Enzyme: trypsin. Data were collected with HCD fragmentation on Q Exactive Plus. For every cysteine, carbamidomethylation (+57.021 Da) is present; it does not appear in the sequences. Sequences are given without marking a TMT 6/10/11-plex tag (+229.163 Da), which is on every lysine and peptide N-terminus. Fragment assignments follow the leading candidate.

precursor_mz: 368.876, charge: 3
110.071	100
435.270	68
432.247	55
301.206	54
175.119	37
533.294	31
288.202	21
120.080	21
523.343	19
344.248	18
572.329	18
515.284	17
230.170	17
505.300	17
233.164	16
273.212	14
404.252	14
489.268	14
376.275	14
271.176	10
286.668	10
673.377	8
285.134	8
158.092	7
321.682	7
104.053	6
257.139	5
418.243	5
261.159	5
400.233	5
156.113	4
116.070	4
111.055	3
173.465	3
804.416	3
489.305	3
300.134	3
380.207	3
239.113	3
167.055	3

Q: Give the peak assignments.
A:
imm M: 104.053
imm H: 110.071
imm F: 120.080
y1-NH3: 158.092
y1: 175.119
cleaved tag: 230.170
int(FL-CO): 233.164
int(TH): 239.113
int(HF-CO): 257.139
int(FL): 261.159
y2-NH3: 271.176
a1: 273.212
int(HF): 285.134
y4++: 286.668
y2: 288.202
b1: 301.206
a2: 404.252
y3-NH3: 418.243
b2: 432.247
y3: 435.270
a3: 505.300
b3-H2O: 515.284
b3: 533.294
y4: 572.329
y5: 673.377
y6: 804.416

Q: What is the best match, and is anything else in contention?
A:
1. AMTHFLR (0.99)

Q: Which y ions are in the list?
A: y1, y2, y3, y4, y5 and y6.

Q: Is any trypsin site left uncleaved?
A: No missed sites.

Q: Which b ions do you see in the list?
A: b1, b2 and b3.

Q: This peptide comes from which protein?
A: 2,5-diamino-6-ribosylamino-4(3H)-pyrimidinone 5'-phosphate reductase (CTHT_0033310, G0S5K8, Chaetomium thermophilum), residues 79 to 85.